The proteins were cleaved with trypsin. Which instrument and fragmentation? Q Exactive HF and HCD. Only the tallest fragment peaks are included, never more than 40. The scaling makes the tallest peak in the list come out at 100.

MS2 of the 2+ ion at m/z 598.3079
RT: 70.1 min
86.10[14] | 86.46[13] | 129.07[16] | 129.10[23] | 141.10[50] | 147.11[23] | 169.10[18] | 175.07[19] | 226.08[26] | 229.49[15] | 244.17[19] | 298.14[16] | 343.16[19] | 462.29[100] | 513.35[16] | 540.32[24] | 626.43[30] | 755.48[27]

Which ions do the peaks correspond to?
86.10,imm L/I
129.10,y1-H2O
147.11,y1
175.07,b2
244.17,y2
343.16,b4-H3PO4
462.29,y8-H3PO4^2
513.35,y4
626.43,y5
755.48,y6

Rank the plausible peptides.
SSS[Phospho]VEIIRPK
Probability correct: 0.95

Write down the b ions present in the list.
b2.

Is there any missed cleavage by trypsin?
There are none.

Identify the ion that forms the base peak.
The peak at m/z 462.29 is y8-H3PO4^2: the last 8 residues (SVEIIRPK), charge 2+ after loss of phosphoric acid.

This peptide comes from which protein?
Phosphoinositide phospholipase C (plc-1, A0A4V6M3C0), residues 1019 to 1028.